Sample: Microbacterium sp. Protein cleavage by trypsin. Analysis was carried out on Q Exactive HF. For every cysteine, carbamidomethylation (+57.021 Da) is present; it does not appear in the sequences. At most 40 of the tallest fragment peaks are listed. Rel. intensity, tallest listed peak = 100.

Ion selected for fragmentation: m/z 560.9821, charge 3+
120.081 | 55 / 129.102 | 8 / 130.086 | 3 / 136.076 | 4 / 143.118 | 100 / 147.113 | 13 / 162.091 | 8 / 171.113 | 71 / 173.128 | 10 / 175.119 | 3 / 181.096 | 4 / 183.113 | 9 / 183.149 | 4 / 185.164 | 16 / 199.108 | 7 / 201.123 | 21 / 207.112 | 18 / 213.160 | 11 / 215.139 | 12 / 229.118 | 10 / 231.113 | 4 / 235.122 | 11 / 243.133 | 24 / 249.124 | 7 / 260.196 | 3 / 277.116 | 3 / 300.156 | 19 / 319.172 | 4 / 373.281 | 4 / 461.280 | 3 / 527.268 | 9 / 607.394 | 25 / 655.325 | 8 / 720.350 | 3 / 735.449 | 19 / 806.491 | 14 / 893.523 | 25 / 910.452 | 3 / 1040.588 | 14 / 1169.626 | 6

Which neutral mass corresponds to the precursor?
1679.924 Da = 3 × (m/z − 1.00728).

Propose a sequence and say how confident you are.
  GLEVIEFSAGAPHLLK (0.99)

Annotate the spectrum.
120.08: Imm-F
129.10: y1-H2O
130.09: y1-NH3
143.12: a2
147.11: y1
171.11: b2
185.16: int. VI-CO
201.12: int. EV-CO
213.16: int. VI
215.14: int. LE-CO
229.12: int. EV
243.13: int. LE
249.12: int. EF-CO
260.20: y2
277.12: int. EF
300.16: b3
373.28: y3
607.39: y5
735.45: y7
806.49: y8
893.52: y9
1040.59: y10
1169.63: y11

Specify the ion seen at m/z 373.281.
m/z 373.281, ion y3, the last 3 residues (LLK), charge 1+.

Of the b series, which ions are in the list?
b2 and b3.

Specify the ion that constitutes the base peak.
It is a2 at m/z 143.118: the first 2 residues (GL), charge 1+, minus CO.